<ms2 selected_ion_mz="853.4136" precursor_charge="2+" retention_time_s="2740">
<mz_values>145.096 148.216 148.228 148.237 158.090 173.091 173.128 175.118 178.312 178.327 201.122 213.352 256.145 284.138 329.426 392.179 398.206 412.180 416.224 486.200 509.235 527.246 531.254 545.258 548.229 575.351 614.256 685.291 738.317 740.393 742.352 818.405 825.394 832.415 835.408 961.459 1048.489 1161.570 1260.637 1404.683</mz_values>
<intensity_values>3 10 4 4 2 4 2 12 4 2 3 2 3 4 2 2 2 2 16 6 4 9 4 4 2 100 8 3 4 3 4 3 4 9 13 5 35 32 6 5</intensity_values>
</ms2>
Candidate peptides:
#1 TAEGSVISESTIDGPSR [99%]
Modified residues: none; Calculated monoisotopic mass: 1704.8166 Da; Explained intensity: 42%; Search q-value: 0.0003; Precursor neutral mass: 1704.813 Da
Interpreted peaks: y1 at 175.118; y4 at 416.224; y5 at 531.254; y8 at 832.415; y10 at 1048.489; y11 at 1161.570; y12 at 1260.637; y14 at 1404.683; b2 at 173.091; b6 at 545.258; y1-NH3 at 158.090; b6-H2O at 527.246; a2 at 145.096; int IS-CO at 173.128; int IS at 201.122

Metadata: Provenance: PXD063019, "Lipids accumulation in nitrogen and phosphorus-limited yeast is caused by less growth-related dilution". Species listed for the study: Yarrowia lipolytica and Rhodotorula toruloides. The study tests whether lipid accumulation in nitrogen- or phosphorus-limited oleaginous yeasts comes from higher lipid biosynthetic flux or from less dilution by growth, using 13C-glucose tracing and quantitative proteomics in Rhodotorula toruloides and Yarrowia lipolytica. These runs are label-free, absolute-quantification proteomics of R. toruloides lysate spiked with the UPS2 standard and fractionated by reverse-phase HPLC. Experimental condition: strain: IFO0880; material: cells; method: label-free data-dependent acquisition, Orbitrap Fusion Lumos. Proteins were proteolysed with trypsin. The peptide ions were fragmented by HCD.